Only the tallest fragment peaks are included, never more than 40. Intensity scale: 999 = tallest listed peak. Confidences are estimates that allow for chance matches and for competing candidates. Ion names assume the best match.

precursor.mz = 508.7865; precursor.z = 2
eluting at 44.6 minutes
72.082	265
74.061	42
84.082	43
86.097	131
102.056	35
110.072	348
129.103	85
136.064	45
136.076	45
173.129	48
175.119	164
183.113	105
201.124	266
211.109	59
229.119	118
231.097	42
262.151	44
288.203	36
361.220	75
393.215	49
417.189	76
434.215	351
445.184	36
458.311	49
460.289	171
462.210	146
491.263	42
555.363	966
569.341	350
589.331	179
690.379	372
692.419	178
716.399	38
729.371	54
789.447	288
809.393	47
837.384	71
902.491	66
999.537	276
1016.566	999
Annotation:
ion	m/z
y1+	175.119
y2+	288.203
y4+	458.311
y5+	555.363
y6+	692.419
b2+	211.109
b4+	462.210
b7+	729.371
y7-NH3+	789.447
b4-NH3+	445.184
a2+	183.113
a4+	434.215
precursor+	1016.566
immonium V	72.082
immonium L/I	86.097
immonium H	110.072
Best match: [Gln->pyro-Glu]-QVNHPAVLR
Conf.: very strong
PTMs: cyclisation to pyroglutamate on the N-terminus
Monoisotopic mass: 1015.5563 Da
Matched intensity: 61%
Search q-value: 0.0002
Protein: Deoxyribose-phosphate aldolase (DERA, Q9Y315)
Taxon: Homo sapiens
Measured neutral mass: 1015.558 Da

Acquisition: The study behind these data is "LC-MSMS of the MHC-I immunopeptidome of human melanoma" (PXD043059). Sample from Homo sapiens. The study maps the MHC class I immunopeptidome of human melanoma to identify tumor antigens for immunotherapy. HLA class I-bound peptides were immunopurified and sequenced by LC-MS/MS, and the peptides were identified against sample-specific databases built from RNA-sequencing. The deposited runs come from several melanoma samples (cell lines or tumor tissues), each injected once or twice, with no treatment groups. The sample: extract: MHC class I immunoprecipitated peptides. No protease step here; the peptides were measured undigested. What were the spectra measured on? orbitrap.